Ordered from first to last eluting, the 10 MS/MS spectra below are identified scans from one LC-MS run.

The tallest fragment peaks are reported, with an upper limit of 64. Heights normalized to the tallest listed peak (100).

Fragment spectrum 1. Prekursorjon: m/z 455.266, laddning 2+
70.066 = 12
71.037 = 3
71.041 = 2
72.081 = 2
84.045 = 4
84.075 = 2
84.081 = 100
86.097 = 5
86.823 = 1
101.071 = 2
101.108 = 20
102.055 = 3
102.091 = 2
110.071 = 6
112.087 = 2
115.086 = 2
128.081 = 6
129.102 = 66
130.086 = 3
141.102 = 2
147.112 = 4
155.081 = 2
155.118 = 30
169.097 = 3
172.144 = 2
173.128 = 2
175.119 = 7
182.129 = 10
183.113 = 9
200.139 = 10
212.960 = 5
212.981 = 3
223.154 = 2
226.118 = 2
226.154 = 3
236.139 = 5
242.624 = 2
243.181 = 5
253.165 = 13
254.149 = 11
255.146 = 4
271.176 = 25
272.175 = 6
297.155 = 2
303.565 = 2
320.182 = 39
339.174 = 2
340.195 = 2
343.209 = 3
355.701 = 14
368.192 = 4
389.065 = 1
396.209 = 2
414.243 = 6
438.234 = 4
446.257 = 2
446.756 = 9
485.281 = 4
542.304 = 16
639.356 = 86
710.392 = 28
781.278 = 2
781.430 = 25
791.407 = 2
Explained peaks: {"imm P": 70.07, "imm K-NH3": 84.08, "a1": 101.11, "imm R-NH3": 112.09, "internal AP-CO": 141.10, "internal PG": 155.08, "internal AP": 169.10, "a2": 172.14, "y1": 175.12, "b2-H2O": 182.13, "b2-NH3": 183.11, "b2": 200.14, "internal APG": 226.12, "a3": 243.18, "b3-H2O": 253.17, "b3-NH3": 254.15, "y2-NH3": 255.15, "b3": 271.18, "y2": 272.18, "internal AAPG": 297.16, "y7^2+": 320.18, "y3": 343.21, "y8^2+": 355.70, "internal PGAAA": 368.19, "y4": 414.24, "precursor-H2O^2+": 446.26, "precursor-NH3^2+": 446.76, "y5": 485.28, "y6": 542.30, "y7": 639.36, "y8": 710.39, "y9": 781.43}
Ranking: {"KAAPGAAAPR": "almost certain"}
Theoretical neutral mass: 908.5192 Da
Source protein: H1.10 linker histone (H1-10, F1MMU4)
Species: Bos taurus

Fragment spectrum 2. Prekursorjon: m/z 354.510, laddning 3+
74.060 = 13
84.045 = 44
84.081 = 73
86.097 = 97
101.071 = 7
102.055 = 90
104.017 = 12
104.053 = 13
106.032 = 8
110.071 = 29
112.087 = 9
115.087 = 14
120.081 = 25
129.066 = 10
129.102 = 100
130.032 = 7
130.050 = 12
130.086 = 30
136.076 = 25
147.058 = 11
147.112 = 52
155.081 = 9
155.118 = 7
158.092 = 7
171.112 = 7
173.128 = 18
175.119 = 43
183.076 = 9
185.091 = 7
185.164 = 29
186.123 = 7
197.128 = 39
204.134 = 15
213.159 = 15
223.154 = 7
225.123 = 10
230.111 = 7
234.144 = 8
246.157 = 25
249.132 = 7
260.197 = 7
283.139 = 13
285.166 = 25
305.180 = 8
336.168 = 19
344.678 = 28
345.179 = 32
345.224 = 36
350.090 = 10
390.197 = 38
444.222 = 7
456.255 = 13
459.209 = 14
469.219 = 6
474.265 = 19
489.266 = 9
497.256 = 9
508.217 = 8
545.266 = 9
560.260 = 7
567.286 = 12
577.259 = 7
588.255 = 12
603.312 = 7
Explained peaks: {"imm E-H2O": 84.05, "imm Q": 101.07, "imm E": 102.06, "imm R-NH3": 112.09, "y1-NH3": 158.09, "y1": 175.12, "b3^2+": 230.11, "y2": 246.16, "b2": 285.17, "y3": 345.22, "y4-H2O": 456.26, "b3": 459.21, "y4": 474.27, "a4": 560.26, "b4": 588.26, "y5": 603.31}
Ranking: {"RQC[Propionamide]EEVAR": "almost certain"}
Theoretical neutral mass: 1060.5084 Da
Source protein: Galactokinase (GALK1, A6H768)
Species: Bos taurus

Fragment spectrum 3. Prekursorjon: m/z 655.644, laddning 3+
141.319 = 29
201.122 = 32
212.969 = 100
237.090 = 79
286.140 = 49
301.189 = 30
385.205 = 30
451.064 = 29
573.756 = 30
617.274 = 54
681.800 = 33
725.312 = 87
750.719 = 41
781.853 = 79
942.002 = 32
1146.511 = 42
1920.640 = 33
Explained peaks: {"internal TV": 201.12, "b3-H2O": 286.14, "b4-H2O": 385.21, "y12^2+": 573.76, "y13^2+": 617.27, "y14^2+": 681.80, "y15^2+": 725.31, "y16^2+": 781.85, "y12": 1146.51}
Ranking: {"TTTVLSESGGPSSTSHSSSR": "highly likely"}
Theoretical neutral mass: 1963.9083 Da
Source protein: C2CD2 like (C2CD2L, F6Q9B9)
Species: Bos taurus

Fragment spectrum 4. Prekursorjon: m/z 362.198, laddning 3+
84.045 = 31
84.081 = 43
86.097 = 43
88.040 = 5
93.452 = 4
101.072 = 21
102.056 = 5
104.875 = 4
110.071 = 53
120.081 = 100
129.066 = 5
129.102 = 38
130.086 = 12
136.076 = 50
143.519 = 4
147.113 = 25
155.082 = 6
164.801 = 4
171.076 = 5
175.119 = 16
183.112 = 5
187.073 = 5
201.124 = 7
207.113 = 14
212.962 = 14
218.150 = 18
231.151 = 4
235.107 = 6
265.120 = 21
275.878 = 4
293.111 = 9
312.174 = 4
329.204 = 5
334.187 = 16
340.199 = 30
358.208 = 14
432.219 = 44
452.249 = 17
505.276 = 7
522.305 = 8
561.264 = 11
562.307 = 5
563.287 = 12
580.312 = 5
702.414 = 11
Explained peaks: {"imm Q-NH3": 84.05, "imm K-NH3": 84.08, "imm Q": 101.07, "b3-H2O^2+": 120.08, "y1-H2O": 129.10, "y1-NH3": 130.09, "y1": 147.11, "y3^2+": 183.11, "y2-NH3": 201.12, "y2": 218.15, "b4-H2O": 340.20, "b4": 358.21, "y4": 452.25, "b5": 505.28, "y5-NH3": 563.29, "y5": 580.31}
Ranking: {"KGATFQSFAK": "almost certain"}
Theoretical neutral mass: 1083.5713 Da
Source protein: Deoxyribonuclease-2-alpha (DNASE2, P56541)
Species: Bos taurus

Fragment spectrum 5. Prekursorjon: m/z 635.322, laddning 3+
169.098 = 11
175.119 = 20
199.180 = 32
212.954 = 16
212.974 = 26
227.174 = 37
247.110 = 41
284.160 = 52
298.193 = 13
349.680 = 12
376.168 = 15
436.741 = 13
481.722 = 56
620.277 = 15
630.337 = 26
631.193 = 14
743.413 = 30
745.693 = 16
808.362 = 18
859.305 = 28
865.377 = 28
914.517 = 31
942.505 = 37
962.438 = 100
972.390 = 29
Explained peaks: {"internal AP": 169.10, "y1": 175.12, "y9^2+": 481.72, "y5": 620.28, "b6": 630.34, "b7": 743.41, "y7": 808.36, "y8": 865.38, "a9": 914.52, "b9": 942.51, "y9": 962.44}
Ranking: {"TARPFGIQAPGSTGQMER": "highly likely"}
Theoretical neutral mass: 1902.9370 Da
Source protein: Synaptopodin (SYNPO, E1BA93)
Species: Bos taurus

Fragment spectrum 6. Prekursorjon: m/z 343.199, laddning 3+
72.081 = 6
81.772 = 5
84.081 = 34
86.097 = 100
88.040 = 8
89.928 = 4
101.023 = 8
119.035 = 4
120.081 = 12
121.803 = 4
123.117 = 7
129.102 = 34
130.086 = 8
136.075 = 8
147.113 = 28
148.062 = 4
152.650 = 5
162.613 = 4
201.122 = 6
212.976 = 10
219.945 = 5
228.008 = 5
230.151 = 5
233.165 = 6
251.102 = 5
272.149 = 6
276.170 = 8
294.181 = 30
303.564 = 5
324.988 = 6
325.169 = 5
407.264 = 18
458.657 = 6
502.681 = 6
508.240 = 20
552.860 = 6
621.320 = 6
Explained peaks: {"imm K-NH3": 84.08, "imm L/I": 86.10, "imm D": 88.04, "imm F": 120.08, "y1-H2O": 129.10, "y1-NH3": 130.09, "imm Y": 136.08, "y1": 147.11, "b2": 230.15, "y2-H2O": 276.17, "y2": 294.18, "y3": 407.26, "b4": 508.24, "b5": 621.32}
Ranking: {"KTYDLLFK": "almost certain"}
Theoretical neutral mass: 1026.5750 Da
Source protein: small monomeric GTPase (RAB10, A6QLS9)
Species: Bos taurus

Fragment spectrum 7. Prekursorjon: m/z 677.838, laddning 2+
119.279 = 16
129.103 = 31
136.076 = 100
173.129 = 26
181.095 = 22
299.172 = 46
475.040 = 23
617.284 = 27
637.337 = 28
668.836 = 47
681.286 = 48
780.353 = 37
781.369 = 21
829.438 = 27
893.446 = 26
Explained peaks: {"imm Y": 136.08, "b3": 299.17, "precursor-H2O^2+": 668.84, "y5": 681.29, "y6": 780.35, "y7-CH4SO": 829.44, "y7": 893.45}
Ranking: {"QGLYLVTEM[Oxidation]ER": "highly likely"}
Theoretical neutral mass: 1353.6599 Da
Source protein: NBAS subunit of NRZ tethering complex (NBAS, A0A3Q1MF39)
Species: Bos taurus

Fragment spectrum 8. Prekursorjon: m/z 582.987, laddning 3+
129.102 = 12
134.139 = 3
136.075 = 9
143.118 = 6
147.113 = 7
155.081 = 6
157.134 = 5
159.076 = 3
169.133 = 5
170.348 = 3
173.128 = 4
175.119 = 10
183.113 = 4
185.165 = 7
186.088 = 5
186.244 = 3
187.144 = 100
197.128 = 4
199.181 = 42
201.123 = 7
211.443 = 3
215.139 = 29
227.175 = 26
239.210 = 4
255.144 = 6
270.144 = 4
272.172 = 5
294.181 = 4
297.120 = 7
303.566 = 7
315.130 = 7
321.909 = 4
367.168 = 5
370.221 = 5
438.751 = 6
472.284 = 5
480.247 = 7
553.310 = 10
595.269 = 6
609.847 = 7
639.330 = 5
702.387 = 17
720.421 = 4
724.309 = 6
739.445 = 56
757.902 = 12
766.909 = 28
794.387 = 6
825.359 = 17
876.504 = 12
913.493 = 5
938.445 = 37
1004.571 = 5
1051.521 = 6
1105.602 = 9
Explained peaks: {"internal PG": 155.08, "internal LS-CO": 173.13, "y1": 175.12, "internal LS-H2O": 183.11, "internal GQ": 186.09, "a2": 187.14, "b2-H2O": 197.13, "internal LS": 201.12, "b2": 215.14, "y2-NH3": 255.14, "y2": 272.17, "internal EGQ-H2O": 297.12, "internal EGQ": 315.13, "internal TQH": 367.17, "y7^2+": 370.22, "y8^2+": 438.75, "y4": 472.28, "y10^2+": 553.31, "y11^2+": 609.85, "y13^2+": 702.39, "y7": 739.45, "y14-H2O^2+": 757.90, "y14^2+": 766.91, "y8": 876.50, "y9": 1004.57, "y10": 1105.60}
Ranking: {"TLEGQLTQHPGLSIPR": "almost certain"}
Theoretical neutral mass: 1745.9424 Da
Source protein: Unconventional myosin-XVIIIa (MYO18A, A0AAA9S813)
Species: Bos taurus

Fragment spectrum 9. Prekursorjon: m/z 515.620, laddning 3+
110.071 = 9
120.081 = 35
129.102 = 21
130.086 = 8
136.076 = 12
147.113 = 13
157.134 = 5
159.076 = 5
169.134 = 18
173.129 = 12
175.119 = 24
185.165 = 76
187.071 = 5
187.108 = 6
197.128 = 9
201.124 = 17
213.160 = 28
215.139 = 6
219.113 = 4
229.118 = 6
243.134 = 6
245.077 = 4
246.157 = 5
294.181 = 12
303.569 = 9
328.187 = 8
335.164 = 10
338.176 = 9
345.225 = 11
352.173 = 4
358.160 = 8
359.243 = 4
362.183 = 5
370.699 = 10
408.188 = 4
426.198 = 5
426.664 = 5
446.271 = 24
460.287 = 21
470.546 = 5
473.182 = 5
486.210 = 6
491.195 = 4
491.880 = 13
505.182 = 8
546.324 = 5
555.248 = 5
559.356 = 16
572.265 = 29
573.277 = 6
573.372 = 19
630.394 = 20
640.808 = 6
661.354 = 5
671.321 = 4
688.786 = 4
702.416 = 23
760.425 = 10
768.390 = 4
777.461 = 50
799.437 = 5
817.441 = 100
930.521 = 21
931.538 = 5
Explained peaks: {"imm F": 120.08, "a2": 159.08, "y1": 175.12, "b2": 187.07, "b6^2+": 335.16, "y3": 345.23, "b4-H2O": 426.20, "y4": 446.27, "y5": 559.36, "b5": 572.27, "y6": 630.39, "b7": 768.39, "y7": 777.46}
Ranking: {"GEKEQPVFALTGLR": "almost certain"}
Theoretical neutral mass: 1543.8358 Da
Source protein: Acylglycerol kinase, mitochondrial (AGK, A6QR07)
Species: Bos taurus
Probable second peptide in the scan: VLDELTLAR [z=2] - b2 213.16, y2 246.16, b3 328.19, y3 359.24, y4 460.29, y5 573.37, y6 702.42, y7 817.44, y8 930.52

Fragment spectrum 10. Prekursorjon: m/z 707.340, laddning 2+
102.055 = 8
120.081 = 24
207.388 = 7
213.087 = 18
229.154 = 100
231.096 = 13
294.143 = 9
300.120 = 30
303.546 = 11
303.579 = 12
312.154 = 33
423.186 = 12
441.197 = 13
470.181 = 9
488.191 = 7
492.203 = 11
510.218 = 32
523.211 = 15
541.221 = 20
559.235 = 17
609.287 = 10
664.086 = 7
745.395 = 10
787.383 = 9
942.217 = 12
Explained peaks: {"imm E": 102.06, "internal PD": 213.09, "y2": 229.15, "internal TE": 231.10, "b3-H2O": 294.14, "internal PDS": 300.12, "b3": 312.15, "b4-H2O": 423.19, "b4": 441.20, "b5-H2O": 510.22, "internal PDSSTA": 559.24, "b6-H2O": 609.29, "y8": 787.38}
Ranking: {"[Gln->pyro-Glu]-QVTESVPDSSTAPL": "highly likely"}
Theoretical neutral mass: 1412.6671 Da
Source protein: Protein CutA (CUTA, P69678)
Species: Bos taurus

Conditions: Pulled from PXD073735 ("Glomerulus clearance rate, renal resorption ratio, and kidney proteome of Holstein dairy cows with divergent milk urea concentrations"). The sample material stems from Bos taurus. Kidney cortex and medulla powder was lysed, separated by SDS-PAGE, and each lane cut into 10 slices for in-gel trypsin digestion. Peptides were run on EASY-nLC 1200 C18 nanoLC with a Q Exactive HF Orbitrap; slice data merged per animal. The protease here was trypsin. Data acquired on Q Exactive HF.